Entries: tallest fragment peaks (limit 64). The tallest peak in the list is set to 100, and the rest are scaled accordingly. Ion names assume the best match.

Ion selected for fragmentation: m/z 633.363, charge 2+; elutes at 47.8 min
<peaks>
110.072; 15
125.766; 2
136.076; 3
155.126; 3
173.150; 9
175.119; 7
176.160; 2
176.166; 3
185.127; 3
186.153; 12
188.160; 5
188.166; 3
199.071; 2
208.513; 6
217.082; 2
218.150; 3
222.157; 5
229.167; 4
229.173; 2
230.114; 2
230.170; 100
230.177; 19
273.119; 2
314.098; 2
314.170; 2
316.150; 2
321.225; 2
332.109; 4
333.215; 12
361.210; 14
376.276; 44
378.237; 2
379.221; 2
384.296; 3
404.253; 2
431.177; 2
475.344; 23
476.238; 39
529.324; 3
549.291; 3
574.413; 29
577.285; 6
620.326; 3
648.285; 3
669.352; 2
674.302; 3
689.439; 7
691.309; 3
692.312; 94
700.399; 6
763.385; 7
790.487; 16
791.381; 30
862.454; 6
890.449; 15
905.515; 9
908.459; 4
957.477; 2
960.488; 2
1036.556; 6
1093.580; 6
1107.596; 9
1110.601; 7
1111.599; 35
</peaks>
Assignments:
376.276	y1
475.344	y2
574.413	y3
689.439	y4
790.487	y5
905.515	y6
361.210	b1
476.238	b2
577.285	b3
692.312	b4
791.381	b5
890.449	b6
674.302	b4-H2O
333.215	a1
549.291	a3
763.385	a5
862.454	a6
199.071	internal DT-H2O
217.082	internal DT
314.098	internal DTD-H2O
314.170	internal DVV
316.150	internal TDV
332.109	internal DTD
431.177	internal DTDV
230.170	intact tag
Assignment: [TMT6plex]-MDTDVVK[TMT6plex] (almost certain, 99%)
Theoretical neutral mass: 1264.7103 Da
Share of listed intensity explained: 69%
Bonds covered: 6 of 6
Protein's organism: Homo sapiens

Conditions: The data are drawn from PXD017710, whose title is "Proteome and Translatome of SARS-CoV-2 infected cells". The sample comes from Homo sapiens. Recorded for this sample: run type: fraction series; material: cells; fraction: 3. Digestion: trypsin. Mass spectrometer: Q Exactive HF. Fragmentation method: HCD.